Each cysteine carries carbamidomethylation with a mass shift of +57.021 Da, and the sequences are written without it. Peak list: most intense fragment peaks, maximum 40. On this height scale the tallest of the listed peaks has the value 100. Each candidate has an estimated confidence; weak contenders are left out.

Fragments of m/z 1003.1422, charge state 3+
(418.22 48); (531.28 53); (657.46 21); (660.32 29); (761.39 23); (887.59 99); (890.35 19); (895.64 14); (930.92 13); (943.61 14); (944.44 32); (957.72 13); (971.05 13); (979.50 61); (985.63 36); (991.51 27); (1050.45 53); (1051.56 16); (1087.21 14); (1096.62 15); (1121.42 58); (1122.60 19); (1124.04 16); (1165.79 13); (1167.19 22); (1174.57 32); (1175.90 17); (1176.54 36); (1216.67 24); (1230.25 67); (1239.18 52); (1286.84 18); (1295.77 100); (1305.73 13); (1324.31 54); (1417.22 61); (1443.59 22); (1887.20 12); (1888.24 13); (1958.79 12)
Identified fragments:
  418.22 y3
  531.28 y4
  660.32 y5
  761.39 y6
  890.35 y7
  1050.45 y8
  1121.42 y9
  1305.73 y11
  1176.54 y21++
  1443.59 b15
  887.59 b18++
  944.44 b19++
  979.50 b20++
  1124.04 b22++
  1174.57 b23++
  1239.18 b24++
  1295.77 b25++
  1324.31 b26++
  1417.22 b27++
  1167.19 y21-H2O++
  1165.79 b23-H2O++
  1230.25 b24-H2O++
  1286.84 b25-H2O++
  1051.56 y8 isotope
  1122.60 y9 isotope
Peptide call: VSGNLDAPEGGFDAIMQAIACETEIGWR
Probability: 90%
Modifications: only the fixed ones
Monoisotopic mass: 3006.3852 Da
Matched intensity: 80%
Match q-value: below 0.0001

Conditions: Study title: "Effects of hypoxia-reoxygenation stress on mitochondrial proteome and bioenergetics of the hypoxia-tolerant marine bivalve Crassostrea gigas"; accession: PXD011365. The sample originates from Magallana gigas. Sample details: material: gill mitochondria; extract: phosphoprotein-enriched mitochondrial proteins. Enzyme: trypsin. Fragment tolerance: 0.5 m/z.